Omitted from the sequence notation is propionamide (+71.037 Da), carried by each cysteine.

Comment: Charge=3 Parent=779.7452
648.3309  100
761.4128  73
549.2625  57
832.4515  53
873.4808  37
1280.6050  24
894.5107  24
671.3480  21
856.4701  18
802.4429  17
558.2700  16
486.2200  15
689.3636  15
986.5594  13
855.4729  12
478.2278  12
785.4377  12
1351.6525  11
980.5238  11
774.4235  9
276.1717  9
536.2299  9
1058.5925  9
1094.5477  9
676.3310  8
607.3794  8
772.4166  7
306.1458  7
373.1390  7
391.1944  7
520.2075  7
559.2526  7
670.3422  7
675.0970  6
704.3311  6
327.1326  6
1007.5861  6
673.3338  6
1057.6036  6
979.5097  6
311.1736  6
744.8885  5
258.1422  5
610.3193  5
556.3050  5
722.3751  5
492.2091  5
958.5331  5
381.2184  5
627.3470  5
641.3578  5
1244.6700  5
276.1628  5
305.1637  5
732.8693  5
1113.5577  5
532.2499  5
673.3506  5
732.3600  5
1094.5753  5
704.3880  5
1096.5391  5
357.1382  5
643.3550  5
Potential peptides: {"VFNGGTILAIAGEDFAIVASDTR": "99%"}
Formula: C104H165N27O34; Theoretical neutral mass: 2336.2012 Da; Backbone bonds with an ion: 14 of 22; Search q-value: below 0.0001; From protein: Proteasome subunit beta type-1 (PSMB1, P20618); Protein positions: 34-56; Taxon: Homo sapiens; Precursor neutral mass: 2336.214 Da; Peptide ends: one end was not made by the enzyme; Residues the ladder does not order: V1-I7, G12-E13, T22-R23
Peak annotations:
ion	m/z
y6+	648.3309
y7+	761.4128
y5+	549.2625
y8+	832.4515
b9+	873.4808
y12+	1280.6050
b7-H2O+	671.3480
b9-NH3+	856.4701
b8+	802.4429
b6-H2O+	558.2700
b7+	689.3636
b10+	986.5594
b9-H2O+	855.4729
y4+	478.2278
y13+	1351.6525
y20-NH3++	980.5238
y10+	1094.5477
y13++	676.3310
y3+	391.1944
b6-NH3+	559.2526
b11+	1057.6036
y9+	979.5097
int(VAS)	258.1422
y7++	381.2184
y2+	276.1628
y14++	732.8693

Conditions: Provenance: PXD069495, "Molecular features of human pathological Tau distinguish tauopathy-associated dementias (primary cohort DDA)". The sample was taken from Homo sapiens. Experimental condition: material: cerebral cortex; clinical group: chronic traumatic encephalopathy; extract: sarkosyl-insoluble fraction. The enzyme used for digestion was trypsin. Analysis was carried out on timsTOF Pro.